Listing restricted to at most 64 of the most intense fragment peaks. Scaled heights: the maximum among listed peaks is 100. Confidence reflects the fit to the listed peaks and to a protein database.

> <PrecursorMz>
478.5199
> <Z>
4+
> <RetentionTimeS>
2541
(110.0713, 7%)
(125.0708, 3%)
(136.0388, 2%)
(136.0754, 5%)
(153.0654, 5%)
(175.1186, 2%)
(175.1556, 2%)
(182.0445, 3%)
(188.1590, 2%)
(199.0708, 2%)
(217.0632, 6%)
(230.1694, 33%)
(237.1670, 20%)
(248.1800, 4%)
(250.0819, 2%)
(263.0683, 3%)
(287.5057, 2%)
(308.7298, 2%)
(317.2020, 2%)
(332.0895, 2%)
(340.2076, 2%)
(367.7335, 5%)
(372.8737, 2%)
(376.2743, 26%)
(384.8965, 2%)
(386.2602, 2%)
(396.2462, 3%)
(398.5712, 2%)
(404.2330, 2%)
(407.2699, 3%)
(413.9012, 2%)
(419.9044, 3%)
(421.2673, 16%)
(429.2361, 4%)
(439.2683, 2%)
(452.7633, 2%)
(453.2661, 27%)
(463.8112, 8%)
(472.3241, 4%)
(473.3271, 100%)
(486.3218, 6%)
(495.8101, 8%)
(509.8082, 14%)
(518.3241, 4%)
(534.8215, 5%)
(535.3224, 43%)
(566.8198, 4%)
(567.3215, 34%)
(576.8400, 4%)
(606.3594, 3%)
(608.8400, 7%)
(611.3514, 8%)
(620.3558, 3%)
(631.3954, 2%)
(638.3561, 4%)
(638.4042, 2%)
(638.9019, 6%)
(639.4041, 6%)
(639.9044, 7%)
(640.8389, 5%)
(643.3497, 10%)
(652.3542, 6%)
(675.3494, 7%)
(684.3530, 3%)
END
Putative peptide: (+229.16)-M(+15.99)K(+229.16)GNLDM(+15.99)SAPK(+229.16) (prob. 0.99)
Mods: a TMT 6/10/11-plex tag on the N-terminus, oxidation on M1, a TMT 6/10/11-plex tag on K2, oxidation on M7 and a TMT 6/10/11-plex tag on K11; Molecular formula: C73[13C]12H146N17[15N]3O24S2; Theoretical neutral mass: 1910.0574 Da; Precursor mass error: -3.6 ppm; Share of listed intensity explained: 54%; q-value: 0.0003; From protein: AHNAK nucleoprotein (Ahnak, E9Q616); Species: Mus musculus; Residues whose order the peaks leave open: M1-K2
Explained peaks: 230.1694 is cleaved tag | 237.1670 is y2^2 | 263.0683 is internal DM(+15.99) | 367.7335 is b2^2 | 376.2743 is y1 | 396.2462 is b3^2 | 453.2661 is b4^2 | 473.3271 is y2 | 509.8082 is b5^2 | 567.3215 is b6^2 | 631.3954 is y4 | 640.8389 is b7^2 | 675.3494 is b8-18^2 | 684.3530 is b8^2

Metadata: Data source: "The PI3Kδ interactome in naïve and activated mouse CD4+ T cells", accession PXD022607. Source organism: Mus musculus. The digest was prepared with trypsin. Fragmentation: HCD; instrument: Q Exactive Plus.